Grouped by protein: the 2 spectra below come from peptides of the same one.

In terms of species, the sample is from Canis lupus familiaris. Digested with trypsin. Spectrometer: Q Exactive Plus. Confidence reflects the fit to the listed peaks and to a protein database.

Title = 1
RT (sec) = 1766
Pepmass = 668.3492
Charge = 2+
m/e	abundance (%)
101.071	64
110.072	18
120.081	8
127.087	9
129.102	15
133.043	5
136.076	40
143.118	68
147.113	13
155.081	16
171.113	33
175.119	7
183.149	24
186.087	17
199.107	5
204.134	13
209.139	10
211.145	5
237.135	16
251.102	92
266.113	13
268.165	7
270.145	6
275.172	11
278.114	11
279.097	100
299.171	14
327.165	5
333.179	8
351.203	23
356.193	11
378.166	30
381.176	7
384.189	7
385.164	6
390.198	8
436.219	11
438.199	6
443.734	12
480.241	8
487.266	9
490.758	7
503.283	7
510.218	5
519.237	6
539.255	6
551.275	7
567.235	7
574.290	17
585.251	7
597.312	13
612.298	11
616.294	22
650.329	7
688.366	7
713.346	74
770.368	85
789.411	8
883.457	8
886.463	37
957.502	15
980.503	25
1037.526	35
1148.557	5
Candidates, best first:
1. GIQGPIGPPGEEGK (99%)
Fragment annotation: 147.113 [y1]; 204.134 [y2]; 333.179 [y3]; 519.237 [y5]; 616.294 [y6]; 713.346 [y7]; 770.368 [y8]; 883.457 [y9]; 980.503 [y10]; 490.758 [y10++]; 1037.526 [y11]; 171.113 [b2]; 299.171 [b3]; 356.193 [b4]; 129.102 [y1-H2O]; 1148.557 [y12-NH3]; 574.290 [y12-H2O++]; 436.219 [b5-NH3]; 143.118 [a2]; 268.165 [internal GPI]; 381.176 [internal PPGE]; 510.218 [internal PPGEE]; 101.071 [imm. Q]

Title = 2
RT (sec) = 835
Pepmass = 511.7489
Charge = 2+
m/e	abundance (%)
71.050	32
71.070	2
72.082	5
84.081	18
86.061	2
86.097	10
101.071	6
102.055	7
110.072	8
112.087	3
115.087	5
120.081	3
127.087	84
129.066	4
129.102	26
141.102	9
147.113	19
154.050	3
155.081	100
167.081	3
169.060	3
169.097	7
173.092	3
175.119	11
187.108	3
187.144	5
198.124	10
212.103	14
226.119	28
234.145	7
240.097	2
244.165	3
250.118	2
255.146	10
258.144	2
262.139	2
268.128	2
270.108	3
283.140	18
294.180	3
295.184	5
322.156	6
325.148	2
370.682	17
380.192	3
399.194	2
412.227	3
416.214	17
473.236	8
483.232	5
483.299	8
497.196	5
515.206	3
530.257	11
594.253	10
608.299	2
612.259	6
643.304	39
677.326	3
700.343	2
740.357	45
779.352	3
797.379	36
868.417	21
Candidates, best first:
1. GPAGPP[+15.9949]GGPGDK (90%)
Fragment annotation: 147.113 [y1]; 262.139 [y2]; 416.214 [y4]; 473.236 [y5]; 530.257 [y6]; 643.304 [y7]; 322.156 [y7++]; 740.357 [y8]; 370.682 [y8++]; 797.379 [y9]; 399.194 [y9++]; 868.417 [y10]; 155.081 [b2]; 226.119 [b3]; 283.140 [b4]; 380.192 [b5]; 129.102 [y1-H2O]; 127.087 [a2]; 198.124 [a3]; 255.146 [a4]; 101.071 [internal AG-CO]; 129.066 [internal AG]; 141.102 [internal PA-CO]; 169.097 [internal PA]; 212.103 [internal GGP]; 268.128 [internal GPP[+15.9949]]; 270.108 [internal PGD]; 497.196 [internal P[+15.9949]GGPGD]; 84.081 [imm. K-NH3]

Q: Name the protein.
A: Collagen type V alpha 2 chain (COL5A2, A0A8C0N620).

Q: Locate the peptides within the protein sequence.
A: GIQGPIGPPGEEGK (489-502), GPAGPPGGPGDK (957-968).

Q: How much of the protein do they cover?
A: The covered part amounts to 26 of 1499 residues (2%).